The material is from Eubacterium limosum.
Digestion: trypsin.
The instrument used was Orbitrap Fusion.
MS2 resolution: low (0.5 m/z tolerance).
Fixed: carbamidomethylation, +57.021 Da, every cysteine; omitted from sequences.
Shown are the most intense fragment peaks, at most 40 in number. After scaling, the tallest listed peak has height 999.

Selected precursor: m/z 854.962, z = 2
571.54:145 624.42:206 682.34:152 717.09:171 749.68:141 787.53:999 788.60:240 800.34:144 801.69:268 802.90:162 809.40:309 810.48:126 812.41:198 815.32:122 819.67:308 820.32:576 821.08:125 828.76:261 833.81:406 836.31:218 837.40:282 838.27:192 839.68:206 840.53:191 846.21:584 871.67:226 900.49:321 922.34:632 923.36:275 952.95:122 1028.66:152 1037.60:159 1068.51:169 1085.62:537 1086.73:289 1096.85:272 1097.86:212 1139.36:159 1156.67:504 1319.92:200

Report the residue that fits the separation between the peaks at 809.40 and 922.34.
With a residue mass of 113.08, leucine or isoleucine (L/I) matches the gap of 112.94.

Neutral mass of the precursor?
1707.909 Da, from (m/z − 1.00728) × 2.

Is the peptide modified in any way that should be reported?
No, nothing to report.

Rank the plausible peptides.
{"LYLYAGQLPVDETVK": 0.99}

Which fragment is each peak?
787.53 = y7; 900.49 = y8; 1028.66 = y9; 1085.62 = y10; 1156.67 = y11; 1319.92 = y12; 717.09 = y13^2; 624.42 = b5; 809.40 = b7; 922.34 = b8; 1068.51 = y10-NH3; 846.21 = prec-H2O^2; 788.60 = y7 iso1; 810.48 = b7 iso1; 923.36 = b8 iso1; 1086.73 = y10 iso1

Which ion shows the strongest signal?
Ion: y7. m/z: 787.53. Corresponds to the last 7 residues (PVDETVK), charge 1+.

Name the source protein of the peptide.
DUF302 domain-containing protein (PTZ04_09850, A0ABT5UQ69), residues 11 to 25 (shared; other genes: 1).